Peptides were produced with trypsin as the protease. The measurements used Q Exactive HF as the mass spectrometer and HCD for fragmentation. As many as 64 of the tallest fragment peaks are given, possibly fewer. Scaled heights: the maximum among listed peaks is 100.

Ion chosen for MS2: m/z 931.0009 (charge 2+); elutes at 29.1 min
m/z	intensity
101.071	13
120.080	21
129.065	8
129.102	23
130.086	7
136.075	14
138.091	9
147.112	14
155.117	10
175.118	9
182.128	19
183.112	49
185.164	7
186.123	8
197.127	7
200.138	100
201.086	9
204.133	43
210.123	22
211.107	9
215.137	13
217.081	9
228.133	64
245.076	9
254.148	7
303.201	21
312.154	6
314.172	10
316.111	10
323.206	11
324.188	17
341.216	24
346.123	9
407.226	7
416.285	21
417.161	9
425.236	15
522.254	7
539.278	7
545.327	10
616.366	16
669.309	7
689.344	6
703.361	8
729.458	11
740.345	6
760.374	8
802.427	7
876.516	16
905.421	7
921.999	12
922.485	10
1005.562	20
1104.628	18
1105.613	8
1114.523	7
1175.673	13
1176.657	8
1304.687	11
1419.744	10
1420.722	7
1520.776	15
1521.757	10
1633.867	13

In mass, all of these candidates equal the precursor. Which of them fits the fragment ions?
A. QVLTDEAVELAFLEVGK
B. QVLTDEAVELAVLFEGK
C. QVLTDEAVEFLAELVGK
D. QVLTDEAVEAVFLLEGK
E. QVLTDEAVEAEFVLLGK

C
Tally of matched b and y ions: 14 for A, 12 for B, 17 for C, 12 for D and 12 for E.

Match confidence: 99%
Ions assigned:
101.071  a1
120.080  imm. F
129.102  y1-18
130.086  y1-17
147.112  y1
186.123  y2-18
197.127  int. LT-18
200.138  a2
201.086  int. EA
204.133  y2
210.123  b2-18
211.107  b2-17
215.137  int. LT
217.081  int. TD
228.133  b2
245.076  int. DE
303.201  y3
314.172  int. LAE
316.111  int. DEA
323.206  b3-18
324.188  b3-17
341.216  b3
346.123  int. TDE
416.285  y4
417.161  int. TDEA
425.236  b4-17
539.278  b5-18
545.327  y5
616.366  y6
669.309  b6-17
729.458  y7
740.345  b7-17
876.516  y8
921.999  precursor-18^2+
922.485  precursor-17^2+
1005.562  y9
1104.628  y10
1114.523  b10-18
1175.673  y11
1304.687  y12
1419.744  y13
1520.776  y14
1633.867  y15